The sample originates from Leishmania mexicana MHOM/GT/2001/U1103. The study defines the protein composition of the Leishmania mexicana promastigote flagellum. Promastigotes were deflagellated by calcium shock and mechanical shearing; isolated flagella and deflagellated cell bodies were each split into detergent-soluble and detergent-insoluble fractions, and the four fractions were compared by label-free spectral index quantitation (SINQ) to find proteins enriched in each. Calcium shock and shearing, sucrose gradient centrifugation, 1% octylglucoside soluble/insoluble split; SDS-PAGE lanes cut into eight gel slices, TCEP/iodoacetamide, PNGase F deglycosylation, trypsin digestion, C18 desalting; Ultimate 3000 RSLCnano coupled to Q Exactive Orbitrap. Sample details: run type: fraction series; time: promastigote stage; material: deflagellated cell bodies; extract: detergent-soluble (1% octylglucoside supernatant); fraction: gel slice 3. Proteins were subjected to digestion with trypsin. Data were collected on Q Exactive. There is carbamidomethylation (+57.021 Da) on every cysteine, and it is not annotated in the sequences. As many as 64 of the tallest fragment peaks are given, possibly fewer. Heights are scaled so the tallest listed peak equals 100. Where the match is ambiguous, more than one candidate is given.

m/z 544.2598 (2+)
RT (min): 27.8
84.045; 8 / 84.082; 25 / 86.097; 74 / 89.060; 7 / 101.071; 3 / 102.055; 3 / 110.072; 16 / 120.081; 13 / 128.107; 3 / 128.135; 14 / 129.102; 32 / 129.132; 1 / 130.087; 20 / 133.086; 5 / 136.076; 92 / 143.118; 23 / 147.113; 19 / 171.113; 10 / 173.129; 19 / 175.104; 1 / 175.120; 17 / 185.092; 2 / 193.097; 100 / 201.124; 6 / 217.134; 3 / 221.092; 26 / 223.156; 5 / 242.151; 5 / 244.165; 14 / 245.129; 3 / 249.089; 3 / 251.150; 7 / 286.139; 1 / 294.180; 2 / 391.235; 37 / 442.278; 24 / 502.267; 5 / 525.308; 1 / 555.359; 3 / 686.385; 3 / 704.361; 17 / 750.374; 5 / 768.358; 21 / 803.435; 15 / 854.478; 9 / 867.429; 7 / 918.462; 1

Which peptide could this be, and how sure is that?
GYVTM[+15.9949]EPFK
Chance of being right: 99%
Not ruled out: none

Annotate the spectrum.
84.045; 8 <Imm-E-H2O> / 84.082; 25 <Imm-K-NH3> / 86.097; 74 <unknown> / 89.060; 7 <unknown> / 101.071; 3 <unknown> / 102.055; 3 <Imm-E> / 110.072; 16 <unknown> / 120.081; 13 <Imm-F> / 128.107; 3 <unknown> / 128.135; 14 <unknown> / 129.102; 32 <y1-H2O> / 129.132; 1 <unknown> / 130.087; 20 <y1-NH3> / 133.086; 5 <unknown> / 136.076; 92 <Imm-Y> / 143.118; 23 <unknown> / 147.113; 19 <y1> / 171.113; 10 <unknown> / 173.129; 19 <internal-VT-CO> / 175.104; 1 <unknown> / 175.120; 17 <unknown> / 185.092; 2 <unknown> / 193.097; 100 <a2> / 201.124; 6 <internal-VT> / 217.134; 3 <internal-PF-CO> / 221.092; 26 <b2> / 223.156; 5 <unknown> / 242.151; 5 <unknown> / 244.165; 14 <unknown> / 245.129; 3 <internal-PF> / 249.089; 3 <internal-TM[+15.9949]> / 251.150; 7 <unknown> / 286.139; 1 <unknown> / 294.180; 2 <y2> / 391.235; 37 <y3> / 442.278; 24 <unknown> / 502.267; 5 <y4-H2O> / 525.308; 1 <unknown> / 555.359; 3 <unknown> / 686.385; 3 <unknown> / 704.361; 17 <y6-CH4SO> / 750.374; 5 <unknown> / 768.358; 21 <y6> / 803.435; 15 <y7-CH4SO> / 854.478; 9 <unknown> / 867.429; 7 <y7> / 918.462; 1 <unknown>